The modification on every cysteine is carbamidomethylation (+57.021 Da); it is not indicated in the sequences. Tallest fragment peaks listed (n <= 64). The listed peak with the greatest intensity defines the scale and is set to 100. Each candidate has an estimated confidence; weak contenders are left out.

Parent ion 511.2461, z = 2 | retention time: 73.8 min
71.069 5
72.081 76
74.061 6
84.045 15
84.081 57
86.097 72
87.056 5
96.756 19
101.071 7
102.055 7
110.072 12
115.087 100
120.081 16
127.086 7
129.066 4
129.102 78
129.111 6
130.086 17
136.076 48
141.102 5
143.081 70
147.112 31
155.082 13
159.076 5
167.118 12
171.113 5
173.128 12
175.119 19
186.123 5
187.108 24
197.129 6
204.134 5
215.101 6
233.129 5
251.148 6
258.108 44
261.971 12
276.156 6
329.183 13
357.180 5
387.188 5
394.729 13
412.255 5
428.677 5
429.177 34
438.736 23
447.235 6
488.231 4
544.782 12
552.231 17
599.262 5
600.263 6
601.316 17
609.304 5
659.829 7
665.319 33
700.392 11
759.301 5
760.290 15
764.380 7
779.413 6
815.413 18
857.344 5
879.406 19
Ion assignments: 115.087 [a2], 129.102 [y1-H2O], 72.081 [imm. V], 86.097 [imm. L/I], 143.081 [b2], 84.081 [imm. K-NH3], 258.108 [b3], 665.319 [y5], 147.112 [y1], 187.108 [int DV-CO], 879.406 [y7], 815.413 [y7-CH4SO], 552.231 [y4], 130.086 [y1-NH3], 601.316 [y5-CH4SO], 84.045 [imm. E-H2O], 329.183 [a4], 102.055 [imm. E], 764.380 [y6], 215.101 [int DV], 276.156 [y2], 357.180 [b4], 387.188 [y3-H2O], 488.231 [y4-CH4SO]
Likeliest peptide: AADVLM[Oxidation]EEK, 99%
Chemical formula: C42H72N10O17S; Calculated mass: 1020.4798 Da; Intensity explained: 64%; Residues whose order the peaks leave open: M6-E7

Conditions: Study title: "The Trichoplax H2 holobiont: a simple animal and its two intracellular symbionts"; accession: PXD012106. Sample species: Trichoplax sp. H2. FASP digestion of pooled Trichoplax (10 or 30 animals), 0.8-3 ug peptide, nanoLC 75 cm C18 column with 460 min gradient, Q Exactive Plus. Experimental condition: material: whole animals. For digestion, trypsin was used. Acquired with HCD fragmentation.